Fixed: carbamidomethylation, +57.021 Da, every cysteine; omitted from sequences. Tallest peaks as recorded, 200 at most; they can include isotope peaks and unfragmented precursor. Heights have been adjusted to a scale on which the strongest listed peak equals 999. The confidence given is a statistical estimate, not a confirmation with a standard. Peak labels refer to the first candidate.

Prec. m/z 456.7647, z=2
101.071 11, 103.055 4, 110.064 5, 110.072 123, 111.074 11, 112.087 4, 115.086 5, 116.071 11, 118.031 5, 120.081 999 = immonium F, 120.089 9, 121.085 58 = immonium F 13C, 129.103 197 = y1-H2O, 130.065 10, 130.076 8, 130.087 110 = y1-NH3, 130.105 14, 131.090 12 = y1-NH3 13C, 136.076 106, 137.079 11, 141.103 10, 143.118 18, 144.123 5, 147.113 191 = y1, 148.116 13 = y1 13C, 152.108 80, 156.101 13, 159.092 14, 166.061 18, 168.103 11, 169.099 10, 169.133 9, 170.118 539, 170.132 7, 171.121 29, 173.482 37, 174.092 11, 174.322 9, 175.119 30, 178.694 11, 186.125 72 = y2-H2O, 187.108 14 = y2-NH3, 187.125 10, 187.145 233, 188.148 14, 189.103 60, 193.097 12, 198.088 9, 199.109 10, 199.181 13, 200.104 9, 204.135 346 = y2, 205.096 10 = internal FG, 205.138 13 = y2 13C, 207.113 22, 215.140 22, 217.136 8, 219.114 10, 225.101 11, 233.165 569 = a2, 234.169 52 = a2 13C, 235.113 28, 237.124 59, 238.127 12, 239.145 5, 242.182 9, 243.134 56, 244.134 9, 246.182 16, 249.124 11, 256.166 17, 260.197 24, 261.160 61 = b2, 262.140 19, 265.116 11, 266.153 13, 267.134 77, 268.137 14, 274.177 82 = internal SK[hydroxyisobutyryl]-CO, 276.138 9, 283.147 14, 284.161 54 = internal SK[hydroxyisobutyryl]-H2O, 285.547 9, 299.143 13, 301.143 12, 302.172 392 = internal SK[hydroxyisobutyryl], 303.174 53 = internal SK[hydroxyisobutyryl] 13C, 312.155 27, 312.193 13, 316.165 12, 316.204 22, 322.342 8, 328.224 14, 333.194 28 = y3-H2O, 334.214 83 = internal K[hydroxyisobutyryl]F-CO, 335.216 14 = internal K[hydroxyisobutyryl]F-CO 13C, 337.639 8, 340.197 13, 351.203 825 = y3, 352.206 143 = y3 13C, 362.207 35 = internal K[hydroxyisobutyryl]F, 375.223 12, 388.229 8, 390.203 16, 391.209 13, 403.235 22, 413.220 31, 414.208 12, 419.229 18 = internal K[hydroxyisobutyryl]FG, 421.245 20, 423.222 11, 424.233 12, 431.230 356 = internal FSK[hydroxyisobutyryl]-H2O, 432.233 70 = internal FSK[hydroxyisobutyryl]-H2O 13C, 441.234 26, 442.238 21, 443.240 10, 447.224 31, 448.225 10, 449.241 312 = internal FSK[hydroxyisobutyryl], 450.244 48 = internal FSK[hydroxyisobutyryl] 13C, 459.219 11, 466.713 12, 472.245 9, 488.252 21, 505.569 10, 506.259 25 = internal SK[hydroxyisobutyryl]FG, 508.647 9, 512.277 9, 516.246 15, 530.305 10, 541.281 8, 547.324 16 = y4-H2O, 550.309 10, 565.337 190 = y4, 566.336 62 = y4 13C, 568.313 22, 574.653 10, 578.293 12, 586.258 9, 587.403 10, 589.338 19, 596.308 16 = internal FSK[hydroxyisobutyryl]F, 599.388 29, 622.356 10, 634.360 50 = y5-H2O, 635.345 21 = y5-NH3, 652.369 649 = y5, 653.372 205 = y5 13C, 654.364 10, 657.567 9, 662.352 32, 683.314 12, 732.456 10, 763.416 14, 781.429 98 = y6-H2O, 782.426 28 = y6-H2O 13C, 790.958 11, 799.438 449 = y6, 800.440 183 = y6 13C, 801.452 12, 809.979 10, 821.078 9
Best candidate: IFSK[hydroxyisobutyryl]FGK
Confidence: 0.90
PTMs: hydroxyisobutyrylation on K4 | Formula: C45H69N9O11 | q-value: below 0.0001 | Protein match: Eukaryotic translation initiation factor 3 subunit B (Eif3b, Q8JZQ9) | Measured neutral mass: 911.515 Da | Residues the ladder does not order: none

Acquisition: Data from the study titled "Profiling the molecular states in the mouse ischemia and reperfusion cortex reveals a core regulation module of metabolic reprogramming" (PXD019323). The sample was prepared from Mus musculus. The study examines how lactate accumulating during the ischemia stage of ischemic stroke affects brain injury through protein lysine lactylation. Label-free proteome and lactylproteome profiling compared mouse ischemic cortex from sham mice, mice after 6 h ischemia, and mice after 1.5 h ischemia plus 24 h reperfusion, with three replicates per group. For digestion, trypsin was used. Setup: Q Exactive Plus, HCD.